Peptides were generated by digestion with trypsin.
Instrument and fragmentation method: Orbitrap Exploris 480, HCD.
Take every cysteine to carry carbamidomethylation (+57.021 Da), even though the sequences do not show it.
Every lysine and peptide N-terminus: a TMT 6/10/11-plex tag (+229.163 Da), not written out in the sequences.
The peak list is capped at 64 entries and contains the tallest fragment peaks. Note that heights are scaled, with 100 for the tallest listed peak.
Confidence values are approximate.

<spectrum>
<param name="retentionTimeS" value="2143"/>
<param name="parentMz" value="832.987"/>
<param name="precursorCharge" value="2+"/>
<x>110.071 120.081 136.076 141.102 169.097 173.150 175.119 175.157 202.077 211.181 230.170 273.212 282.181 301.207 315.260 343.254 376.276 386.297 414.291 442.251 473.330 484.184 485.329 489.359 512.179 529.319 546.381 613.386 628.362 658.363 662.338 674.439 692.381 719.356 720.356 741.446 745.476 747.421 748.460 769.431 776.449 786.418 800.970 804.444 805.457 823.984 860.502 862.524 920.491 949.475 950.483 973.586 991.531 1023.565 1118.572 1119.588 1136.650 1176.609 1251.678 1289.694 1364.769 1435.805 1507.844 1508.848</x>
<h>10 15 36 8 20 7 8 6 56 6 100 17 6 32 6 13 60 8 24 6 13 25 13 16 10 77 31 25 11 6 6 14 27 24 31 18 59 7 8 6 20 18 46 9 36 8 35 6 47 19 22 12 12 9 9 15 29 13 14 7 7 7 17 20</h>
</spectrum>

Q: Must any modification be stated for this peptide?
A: Yes. The peptide carries the following: deamidation on N6.

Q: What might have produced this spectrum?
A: ALDYLN(+0.98)AQGLK
Confidence: secure, 99%

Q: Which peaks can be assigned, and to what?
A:
230.170: cleaved tag
529.319: b3
376.276: y1
745.476: y5
920.491: b6
136.076: Y immonium
860.502: y6
301.207: b1
546.381: y3
1136.650: y8
692.381: b4
414.291: b2
273.212: a1
489.359: y2
1119.588: b8
1251.678: y9
674.439: y4
1176.609: b9
973.586: y7
991.531: b7
823.984: precursor-18^2
386.297: a2
1364.769: y10
1289.694: b10

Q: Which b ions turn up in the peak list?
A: b1, b2, b3, b4, b6, b7, b8, b9 and b10.

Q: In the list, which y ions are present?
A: y1, y2, y3, y4, y5, y6, y7, y8, y9 and y10.

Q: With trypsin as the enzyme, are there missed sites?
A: None.